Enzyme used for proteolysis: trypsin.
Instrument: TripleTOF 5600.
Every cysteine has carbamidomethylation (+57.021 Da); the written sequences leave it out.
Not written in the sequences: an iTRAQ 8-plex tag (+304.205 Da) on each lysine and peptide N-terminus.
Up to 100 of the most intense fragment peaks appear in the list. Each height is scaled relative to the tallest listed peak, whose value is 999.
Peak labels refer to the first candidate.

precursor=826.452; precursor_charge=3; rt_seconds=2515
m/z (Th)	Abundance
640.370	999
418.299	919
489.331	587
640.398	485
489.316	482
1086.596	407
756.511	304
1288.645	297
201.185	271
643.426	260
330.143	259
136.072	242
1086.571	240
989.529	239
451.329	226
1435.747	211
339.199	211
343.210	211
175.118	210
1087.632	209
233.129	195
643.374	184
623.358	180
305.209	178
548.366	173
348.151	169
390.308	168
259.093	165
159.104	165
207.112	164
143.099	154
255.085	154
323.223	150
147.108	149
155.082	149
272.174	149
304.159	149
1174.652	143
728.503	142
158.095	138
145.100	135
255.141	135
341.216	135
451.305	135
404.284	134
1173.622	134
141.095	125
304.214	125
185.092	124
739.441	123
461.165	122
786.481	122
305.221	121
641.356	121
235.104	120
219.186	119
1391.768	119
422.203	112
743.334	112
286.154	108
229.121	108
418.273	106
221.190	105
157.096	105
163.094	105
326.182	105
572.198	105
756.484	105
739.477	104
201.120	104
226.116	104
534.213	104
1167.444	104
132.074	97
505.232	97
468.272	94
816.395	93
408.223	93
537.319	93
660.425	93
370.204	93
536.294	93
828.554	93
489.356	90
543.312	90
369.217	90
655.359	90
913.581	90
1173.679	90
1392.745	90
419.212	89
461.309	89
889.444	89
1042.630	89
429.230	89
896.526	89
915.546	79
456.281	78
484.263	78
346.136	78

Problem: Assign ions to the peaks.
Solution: 175.118 [y(1)+ +R], 272.174 [y(2)+ +P], 343.210 [y(3)+ +A], 640.370 [y(6)+ +PSI], 739.441 [y(7)+ +V], 989.529 [y(9)+ +YS], 1086.596 [y(10)+ +P], 1173.622 [y(11)+ +S], 1288.645 [y(12)+ +D], 1435.747 [y(13)+ +F], 418.299 [b(1)+ +I], 489.331 [b(2)+ +A], 756.484 [b(5)+ +PGL], 1042.630 [b(8)+ +ASQ], 1391.768 [b(11)+ +FDS], 158.095 [y(1)-NH3+], 255.141 [y(2)-NH3+], 326.182 [y(3)-NH3+], 623.358 [y(6)-NH3+], 390.308 [a(1)+], 226.116 [int(APG)], 330.143 [int(SPY-H2O)], 339.199 [int(APGL)], 348.151 [int(SPY)], 305.209 [intact tag]

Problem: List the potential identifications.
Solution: IAPGLASQFDSPYSVPSIAPR, probability 99%

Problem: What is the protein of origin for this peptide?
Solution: Peptidase S9 prolyl oligopeptidase catalytic domain-containing protein (Ahy_A10g048149, A0A445B4E2), residues 372 to 392; number of other genes with the same peptide: 1.

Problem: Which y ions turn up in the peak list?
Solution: y1, y2, y3, y6, y7, y9, y10, y11, y12 and y13.

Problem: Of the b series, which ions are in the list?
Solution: b1, b2, b5, b8 and b11.